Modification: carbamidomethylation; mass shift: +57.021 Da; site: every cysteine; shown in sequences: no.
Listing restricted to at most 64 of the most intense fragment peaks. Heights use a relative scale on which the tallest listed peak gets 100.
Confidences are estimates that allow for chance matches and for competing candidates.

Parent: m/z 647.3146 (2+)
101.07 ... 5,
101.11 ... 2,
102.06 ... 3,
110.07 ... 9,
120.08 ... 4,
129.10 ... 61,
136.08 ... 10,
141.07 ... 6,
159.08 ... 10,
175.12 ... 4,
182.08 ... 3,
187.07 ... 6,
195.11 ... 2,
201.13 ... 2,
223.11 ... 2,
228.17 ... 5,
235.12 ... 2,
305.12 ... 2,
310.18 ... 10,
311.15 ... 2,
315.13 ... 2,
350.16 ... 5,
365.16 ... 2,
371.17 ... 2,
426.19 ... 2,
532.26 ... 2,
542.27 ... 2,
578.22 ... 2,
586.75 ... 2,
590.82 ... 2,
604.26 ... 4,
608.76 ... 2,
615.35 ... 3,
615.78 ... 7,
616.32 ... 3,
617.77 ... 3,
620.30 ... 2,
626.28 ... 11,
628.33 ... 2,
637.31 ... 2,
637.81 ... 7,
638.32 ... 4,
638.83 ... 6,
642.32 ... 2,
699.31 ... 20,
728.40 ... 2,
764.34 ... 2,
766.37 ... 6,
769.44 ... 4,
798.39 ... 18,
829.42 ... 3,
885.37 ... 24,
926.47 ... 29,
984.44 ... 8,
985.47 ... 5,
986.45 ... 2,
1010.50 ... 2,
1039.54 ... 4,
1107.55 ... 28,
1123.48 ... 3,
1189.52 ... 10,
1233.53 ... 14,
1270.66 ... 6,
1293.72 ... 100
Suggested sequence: GEPSERNDVKY (99%)
Modifications: none | Explained intensity: 26% | Backbone bonds with an ion: 6 of 10 | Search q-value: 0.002 | Measured neutral mass: 1292.615 Da | Stretches of unproven order: G1-E2, S4-R6, N7-D8
Fragment annotation:
| m/z | ion |
|---|---|
| 1107.55 | y9 |
| 885.37 | b8 |
| 699.31 | internal PSERND |
| 159.08 | a2 |
| 310.18 | y2 |
| 136.08 | immonium Y |
| 984.44 | b9 |
| 187.07 | b2 |
| 638.32 | y5 |
| 102.06 | immonium E |
| 182.08 | y1 |
| 620.30 | y5-H2O |
| 101.11 | immonium K |
| 1010.50 | y8 |
| 311.15 | y5-NH3(2+) |

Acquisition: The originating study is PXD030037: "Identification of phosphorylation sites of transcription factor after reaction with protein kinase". The origin of the sample is Malus domestica. Experimental condition: extract: in-gel chymotrypsin digest. The peptides come from proteins digested with chymotrypsin. The experiment used Q Exactive as its mass spectrometer.